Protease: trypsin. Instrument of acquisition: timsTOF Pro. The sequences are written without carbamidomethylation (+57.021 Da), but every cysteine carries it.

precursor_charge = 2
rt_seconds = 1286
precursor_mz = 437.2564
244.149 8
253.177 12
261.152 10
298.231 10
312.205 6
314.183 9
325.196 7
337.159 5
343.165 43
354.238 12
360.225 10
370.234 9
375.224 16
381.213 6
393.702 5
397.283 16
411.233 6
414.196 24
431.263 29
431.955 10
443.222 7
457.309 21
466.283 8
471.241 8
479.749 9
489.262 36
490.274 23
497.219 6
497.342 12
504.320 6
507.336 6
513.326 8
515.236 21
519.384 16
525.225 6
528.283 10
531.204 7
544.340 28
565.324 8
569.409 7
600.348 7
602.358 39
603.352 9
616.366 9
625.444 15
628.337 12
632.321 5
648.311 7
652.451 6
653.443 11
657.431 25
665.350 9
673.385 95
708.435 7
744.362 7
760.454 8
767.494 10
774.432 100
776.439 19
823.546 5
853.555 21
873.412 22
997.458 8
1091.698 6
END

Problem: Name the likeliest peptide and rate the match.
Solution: VTAINDLK (confident, 98%)

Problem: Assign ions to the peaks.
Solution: 375.22 (y3+), 414.20 (internal AIND), 489.26 (y4+), 602.36 (y5+), 673.39 (y6+), 774.43 (y7+)

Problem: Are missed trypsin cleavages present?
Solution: Missed sites: 0.

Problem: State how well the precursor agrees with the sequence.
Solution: theoretical_mz=437.2556; error=+1.7 ppm.

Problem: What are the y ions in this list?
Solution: y3, y4, y5, y6 and y7.